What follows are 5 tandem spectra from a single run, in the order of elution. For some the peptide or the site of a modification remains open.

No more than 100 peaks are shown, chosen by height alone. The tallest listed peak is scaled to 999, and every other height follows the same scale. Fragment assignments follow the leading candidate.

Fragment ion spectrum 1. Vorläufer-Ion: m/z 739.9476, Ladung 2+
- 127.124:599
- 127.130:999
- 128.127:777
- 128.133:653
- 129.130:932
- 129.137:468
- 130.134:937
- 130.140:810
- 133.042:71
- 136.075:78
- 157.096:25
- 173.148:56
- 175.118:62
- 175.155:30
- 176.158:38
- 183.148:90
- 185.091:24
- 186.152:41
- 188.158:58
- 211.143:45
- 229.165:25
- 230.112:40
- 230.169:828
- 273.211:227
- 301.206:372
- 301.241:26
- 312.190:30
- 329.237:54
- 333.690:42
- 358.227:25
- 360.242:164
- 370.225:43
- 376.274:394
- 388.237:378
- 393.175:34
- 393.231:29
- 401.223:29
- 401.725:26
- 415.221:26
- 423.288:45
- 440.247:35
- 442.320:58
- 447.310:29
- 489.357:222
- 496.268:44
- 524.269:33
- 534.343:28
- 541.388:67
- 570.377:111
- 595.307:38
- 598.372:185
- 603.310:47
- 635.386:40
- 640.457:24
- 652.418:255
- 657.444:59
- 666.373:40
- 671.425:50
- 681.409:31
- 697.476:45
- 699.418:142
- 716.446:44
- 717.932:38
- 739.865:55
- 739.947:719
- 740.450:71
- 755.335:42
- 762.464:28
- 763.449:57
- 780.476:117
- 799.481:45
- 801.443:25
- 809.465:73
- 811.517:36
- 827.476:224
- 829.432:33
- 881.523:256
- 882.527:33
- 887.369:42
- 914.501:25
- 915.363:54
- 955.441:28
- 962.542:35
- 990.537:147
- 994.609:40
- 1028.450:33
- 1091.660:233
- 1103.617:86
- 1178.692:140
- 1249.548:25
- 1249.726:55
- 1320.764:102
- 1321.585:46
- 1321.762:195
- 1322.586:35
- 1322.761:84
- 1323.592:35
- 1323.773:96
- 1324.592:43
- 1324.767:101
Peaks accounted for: no assignments
Rank 1: unknown

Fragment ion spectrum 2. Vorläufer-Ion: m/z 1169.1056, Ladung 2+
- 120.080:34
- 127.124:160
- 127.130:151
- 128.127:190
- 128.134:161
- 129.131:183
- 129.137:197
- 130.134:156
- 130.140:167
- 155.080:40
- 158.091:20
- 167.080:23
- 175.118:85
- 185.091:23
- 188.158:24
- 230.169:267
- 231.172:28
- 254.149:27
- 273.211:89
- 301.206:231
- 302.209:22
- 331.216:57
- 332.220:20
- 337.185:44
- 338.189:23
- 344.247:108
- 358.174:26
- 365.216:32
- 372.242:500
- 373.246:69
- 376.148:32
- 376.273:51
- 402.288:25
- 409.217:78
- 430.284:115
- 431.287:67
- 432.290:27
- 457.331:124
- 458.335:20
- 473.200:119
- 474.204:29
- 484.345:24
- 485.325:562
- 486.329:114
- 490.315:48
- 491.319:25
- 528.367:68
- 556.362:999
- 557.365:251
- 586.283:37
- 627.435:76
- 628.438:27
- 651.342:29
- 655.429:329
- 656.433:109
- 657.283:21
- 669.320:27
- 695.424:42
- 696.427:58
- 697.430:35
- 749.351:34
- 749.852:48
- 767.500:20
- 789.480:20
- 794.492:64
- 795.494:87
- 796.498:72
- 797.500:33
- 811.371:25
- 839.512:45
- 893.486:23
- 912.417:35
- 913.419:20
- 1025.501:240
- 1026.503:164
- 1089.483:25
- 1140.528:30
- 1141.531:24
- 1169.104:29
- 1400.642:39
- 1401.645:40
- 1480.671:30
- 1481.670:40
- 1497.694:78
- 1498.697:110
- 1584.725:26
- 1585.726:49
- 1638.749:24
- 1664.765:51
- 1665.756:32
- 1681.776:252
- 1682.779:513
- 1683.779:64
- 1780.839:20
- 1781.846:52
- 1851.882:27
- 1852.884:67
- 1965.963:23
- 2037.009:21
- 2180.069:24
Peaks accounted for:
175.118	y1 +R
409.217	y3 +SF
651.342	y5 +LE
811.371	y6 +C(cam)
912.417	y7 +T
1025.501	y8 +I
1140.528	y9 +D
1400.642	y11 +PY
1497.694	y12 +P
749.351	y12^2
1584.725	y13 +S
1681.776	y14 +P
1780.839	y15 +V
1851.882	y16 +A
301.206	b1 +(tmt)-A
372.242	b2 +A
485.325	b3 +I
556.362	b4 +A
655.429	b5 +V
839.512	b7 +PS
158.091	y1-17
1480.671	y12-17
1664.765	y14-17
273.211	a1
344.247	a2
457.331	a3
528.367	a4
627.435	a5
167.080	internal-PS-18
185.091	internal-PS
358.174	internal-PPY
376.148	internal-PYD
473.200	internal-PPYD
586.283	internal-PPYDI
657.283	internal-PSPPYD
120.080	F immonium
230.169	tag ion
127.124	tag reporter
127.130	tag reporter
128.127	tag reporter
128.134	tag reporter
129.131	tag reporter
129.137	tag reporter
130.134	tag reporter
130.140	tag reporter
231.172	tag ion M+1
302.209	b1 M+1
373.246	b2 M+1
458.335	a3 M+1
474.204	internal-PPYD M+1
486.329	b3 M+1
557.365	b4 M+1
628.438	a5 M+1
656.433	b5 M+1
749.852	y12^2 M+1
913.419	y7 M+1
1026.503	y8 M+1
1141.531	y9 M+1
1401.645	y11 M+1
1481.670	y12-17 M+1
1498.697	y12 M+1
1585.726	y13 M+1
1665.756	y14-17 M+1
1682.779	y14 M+1
1683.779	y14 M+2
1781.846	y15 M+1
1852.884	y16 M+1
Rank 1: (tmt)-AAIAVPSPPYDITC(cam)LESFR with an M+1 precursor, probability 99%
Modifications: a TMT 6/10/11-plex tag on the N-terminus and carbamidomethylation on C14
Chemical formula: C103[13C]4H167N24[15N]O31S
Bonds covered: 15 of 18
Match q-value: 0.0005

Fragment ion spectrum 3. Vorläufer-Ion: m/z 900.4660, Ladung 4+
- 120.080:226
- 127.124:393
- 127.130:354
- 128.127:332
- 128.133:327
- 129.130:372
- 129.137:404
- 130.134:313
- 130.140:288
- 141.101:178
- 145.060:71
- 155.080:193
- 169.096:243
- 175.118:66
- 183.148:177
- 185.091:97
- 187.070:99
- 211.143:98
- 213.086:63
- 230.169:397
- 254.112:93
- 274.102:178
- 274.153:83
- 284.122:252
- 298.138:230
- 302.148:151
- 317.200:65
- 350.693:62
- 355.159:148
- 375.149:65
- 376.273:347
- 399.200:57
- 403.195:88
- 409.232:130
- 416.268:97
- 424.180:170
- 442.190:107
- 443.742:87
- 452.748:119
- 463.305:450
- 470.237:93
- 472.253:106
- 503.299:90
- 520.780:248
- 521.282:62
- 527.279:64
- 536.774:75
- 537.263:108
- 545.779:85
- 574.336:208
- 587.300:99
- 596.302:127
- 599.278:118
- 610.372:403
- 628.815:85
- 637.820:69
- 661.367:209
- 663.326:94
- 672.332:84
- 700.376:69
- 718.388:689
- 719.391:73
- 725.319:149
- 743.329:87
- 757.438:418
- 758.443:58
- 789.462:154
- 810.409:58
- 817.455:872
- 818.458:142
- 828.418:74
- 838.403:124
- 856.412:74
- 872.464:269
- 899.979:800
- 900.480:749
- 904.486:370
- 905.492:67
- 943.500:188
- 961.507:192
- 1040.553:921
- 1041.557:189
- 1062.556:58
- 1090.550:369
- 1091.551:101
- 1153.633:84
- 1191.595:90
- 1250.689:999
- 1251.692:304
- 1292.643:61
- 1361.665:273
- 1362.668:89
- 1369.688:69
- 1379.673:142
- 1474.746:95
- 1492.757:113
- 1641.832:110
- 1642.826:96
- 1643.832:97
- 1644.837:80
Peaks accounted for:
376.273	y1 +K(tmt)
463.305	y2 +S
610.372	y3 +F
757.438	y4 +F
872.464	y5 +D
943.500	y6 +A
472.253	y6^2
1040.553	y7 +P
520.780	y7^2
1153.633	y8 +L
1250.689	y9 +P
317.200	b1 +(tmt)-S
416.268	b2 +V
503.299	b3 +S
574.336	b4 +A
661.367	b5 +S
718.388	b6 +G
817.455	b7 +V
904.486	b8 +S
961.507	b9 +G
1090.550	b10 +E
1191.595	b11 +T
1292.643	b12 +T
1379.673	b13 +S
1492.757	b14 +I
700.376	b6-18
1361.665	b13-18
1474.746	b14-18
789.462	a7
1062.556	a10
141.101	internal-PA-28
145.060	internal-SG
155.080	internal-PG
169.096	internal-PA
183.148	internal-IP-28
187.070	internal-GE
211.143	internal-IP
274.102	internal-SGE
284.122	internal-PAD
298.138	internal-PAE
302.148	internal-PGF
355.159	internal-PAEG
375.149	internal-SGET
399.200	internal-PGFP
442.190	internal-PAEGS
470.237	internal-PGFPA
599.278	internal-PGFPAE
120.080	F immonium
230.169	tag ion
127.124	tag reporter
127.130	tag reporter
128.127	tag reporter
128.133	tag reporter
129.130	tag reporter
129.137	tag reporter
130.134	tag reporter
130.140	tag reporter
521.282	y7^2 M+1
719.391	b6 M+1
758.443	y4 M+1
818.458	b7 M+1
905.492	b8 M+1
1041.557	y7 M+1
1091.551	b10 M+1
1251.692	y9 M+1
1362.668	b13-18 M+1
Rank 1: (tmt)-SVSASGVSGETTSIPGFPAEGSIPLPADFFSK(tmt) with an M+1 precursor, probability 99%
Modifications: a TMT 6/10/11-plex tag on the N-terminus and a TMT 6/10/11-plex tag on K32
Chemical formula: C157[13C]8H255N35[15N]2O52
Bonds covered: 23 of 31
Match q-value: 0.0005

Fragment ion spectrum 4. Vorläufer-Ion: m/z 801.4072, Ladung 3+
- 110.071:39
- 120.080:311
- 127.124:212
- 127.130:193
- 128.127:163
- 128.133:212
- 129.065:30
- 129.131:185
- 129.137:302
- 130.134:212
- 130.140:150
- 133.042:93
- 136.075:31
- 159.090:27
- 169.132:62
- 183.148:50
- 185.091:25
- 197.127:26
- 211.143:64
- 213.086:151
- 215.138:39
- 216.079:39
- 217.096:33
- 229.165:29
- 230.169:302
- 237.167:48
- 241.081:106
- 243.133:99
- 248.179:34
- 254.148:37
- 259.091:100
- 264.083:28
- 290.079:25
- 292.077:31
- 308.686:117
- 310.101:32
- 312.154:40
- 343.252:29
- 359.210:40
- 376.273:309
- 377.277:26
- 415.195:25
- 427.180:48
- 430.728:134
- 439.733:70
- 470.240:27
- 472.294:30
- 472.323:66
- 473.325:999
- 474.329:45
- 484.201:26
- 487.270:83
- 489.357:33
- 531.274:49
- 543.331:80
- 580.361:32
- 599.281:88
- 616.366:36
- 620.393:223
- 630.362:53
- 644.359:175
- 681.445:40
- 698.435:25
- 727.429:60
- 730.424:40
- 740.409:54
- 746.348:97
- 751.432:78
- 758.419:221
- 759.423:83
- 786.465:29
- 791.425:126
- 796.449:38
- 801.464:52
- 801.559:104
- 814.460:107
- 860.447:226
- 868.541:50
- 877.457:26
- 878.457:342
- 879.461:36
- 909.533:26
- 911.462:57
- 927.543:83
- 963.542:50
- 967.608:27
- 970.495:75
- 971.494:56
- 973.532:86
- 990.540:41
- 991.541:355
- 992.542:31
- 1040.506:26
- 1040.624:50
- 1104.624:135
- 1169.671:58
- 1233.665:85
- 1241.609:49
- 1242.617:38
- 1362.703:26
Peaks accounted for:
376.273	y1 +K(tmt)
473.325	y2 +P
237.167	y2^2
620.393	y3 +F
751.432	y4 +M
911.462	y5 +C(cam)
1040.506	y6 +E
531.274	b3 +(tmt)-PM(ox)G
644.359	b4 +I
791.425	b5 +F
878.457	b6 +S
991.541	b7 +I
1104.624	b8 +L
1233.665	b9 +E
1362.703	b10 +E
580.361	b4-64
727.429	b5-64
814.460	b6-64
860.447	b6-18
927.543	b7-64
973.532	b7-18
1040.624	b8-64
1169.671	b9-64
616.366	a4
963.542	a7
215.138	internal-LE-28
241.081	internal-EE-18
243.133	internal-LE
259.091	internal-EE
264.083	internal-C(cam)M-28
290.079	internal-EC(cam)
292.077	internal-C(cam)M
120.080	F immonium
133.042	C(cam) immonium
230.169	tag ion
127.124	tag reporter
127.130	tag reporter
128.127	tag reporter
128.133	tag reporter
129.131	tag reporter
129.137	tag reporter
130.134	tag reporter
130.140	tag reporter
377.277	y1 M+1
474.329	y2 M+1
879.461	b6 M+1
992.542	b7 M+1
Rank 1: (tmt)-PM(ox)GIFSILEEEC(cam)MFPK(tmt), probability 70%; (tmt)-P(ox)MGIFSILEEEC(cam)MFPK(tmt), probability 30%

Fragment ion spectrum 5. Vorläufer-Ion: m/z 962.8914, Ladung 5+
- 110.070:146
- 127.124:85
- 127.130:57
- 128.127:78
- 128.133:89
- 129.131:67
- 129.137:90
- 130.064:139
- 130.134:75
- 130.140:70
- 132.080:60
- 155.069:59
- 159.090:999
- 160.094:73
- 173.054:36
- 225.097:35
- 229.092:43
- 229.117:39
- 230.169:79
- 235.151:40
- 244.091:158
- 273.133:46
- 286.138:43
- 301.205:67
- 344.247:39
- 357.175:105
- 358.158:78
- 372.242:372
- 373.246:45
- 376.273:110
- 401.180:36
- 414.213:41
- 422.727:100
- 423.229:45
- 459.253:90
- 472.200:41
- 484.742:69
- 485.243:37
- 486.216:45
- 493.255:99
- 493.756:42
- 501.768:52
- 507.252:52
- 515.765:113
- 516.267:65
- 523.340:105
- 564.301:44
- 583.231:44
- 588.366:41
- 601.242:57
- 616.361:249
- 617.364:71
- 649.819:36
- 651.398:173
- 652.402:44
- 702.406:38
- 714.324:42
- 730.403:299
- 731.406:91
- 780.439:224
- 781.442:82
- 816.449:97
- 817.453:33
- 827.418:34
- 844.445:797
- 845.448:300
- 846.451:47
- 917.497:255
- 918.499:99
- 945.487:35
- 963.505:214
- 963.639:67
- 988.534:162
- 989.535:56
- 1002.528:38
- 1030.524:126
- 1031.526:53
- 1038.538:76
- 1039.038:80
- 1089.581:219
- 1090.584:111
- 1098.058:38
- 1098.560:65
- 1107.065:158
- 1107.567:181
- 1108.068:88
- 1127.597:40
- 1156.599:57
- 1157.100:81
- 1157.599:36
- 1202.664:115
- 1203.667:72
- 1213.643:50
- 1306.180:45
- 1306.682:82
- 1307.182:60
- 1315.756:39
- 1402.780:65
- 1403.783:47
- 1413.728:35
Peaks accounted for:
376.273	y1 +K(tmt)
523.340	y2 +F
651.398	y3 +Q
780.439	y4 +E
917.497	y5 +H
459.253	y5^2
988.534	y6 +A
1089.581	y7 +T
1202.664	y8 +L
1315.756	y9 +L
1402.780	y10 +S
816.449	y12^2 +TQ
945.487	y14^2 +EE
1038.538	y16^2 +SV
1107.065	y17^2 +H
1156.599	y18^2 +V
1306.180	y20^2 +WL
301.205	b1 +(tmt)-A
372.242	b2 +A
616.361	b4 +PF
730.403	b5 +N
844.445	b6 +N
1030.524	b7 +W
1098.058	y17-18^2
1098.560	y17-17^2
827.418	b6-17
344.247	a2
588.366	a4
702.406	a5
1002.528	a7
173.054	internal-DG
225.097	internal-HS
229.092	internal-NN
229.117	internal-LD
244.091	internal-QD
286.138	internal-LDG
357.175	internal-DLQ
358.158	internal-IED
401.180	internal-DVW
414.213	internal-NWL
423.229	internal-VHSV
472.200	internal-DLQD
486.216	internal-EDLQ
110.070	H immonium
159.090	W immonium
230.169	tag ion
127.124	tag reporter
127.130	tag reporter
128.127	tag reporter
128.133	tag reporter
129.131	tag reporter
129.137	tag reporter
130.134	tag reporter
130.140	tag reporter
160.094	W immonium M+1
373.246	b2 M+1
617.364	b4 M+1
652.402	y3 M+1
731.406	b5 M+1
781.442	y4 M+1
845.448	b6 M+1
846.451	b6 M+2
918.499	y5 M+1
989.535	y6 M+1
1031.526	b7 M+1
1039.038	y16^2 M+1
1090.584	y7 M+1
1107.567	y17^2 M+1
1108.068	y17^2 M+2
1157.100	y18^2 M+1
1157.599	y18^2 M+2
1203.667	y8 M+1
1306.682	y20^2 M+1
1307.182	y20^2 M+2
1403.783	y10 M+1
Rank 1: (tmt)-AAPFNNWLDGAIEDLQDVWLVHSVEETQSLLTAHEQFK(tmt) with an M+1 precursor, probability 98%
Modifications: a TMT 6/10/11-plex tag on the N-terminus and a TMT 6/10/11-plex tag on K38
Chemical formula: C213[13C]8H332N52[15N]2O66
Bonds covered: 22 of 37
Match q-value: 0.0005

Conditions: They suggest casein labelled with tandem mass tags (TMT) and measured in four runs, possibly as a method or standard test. Peptides were produced with trypsin as the protease. Fragmented using HCD.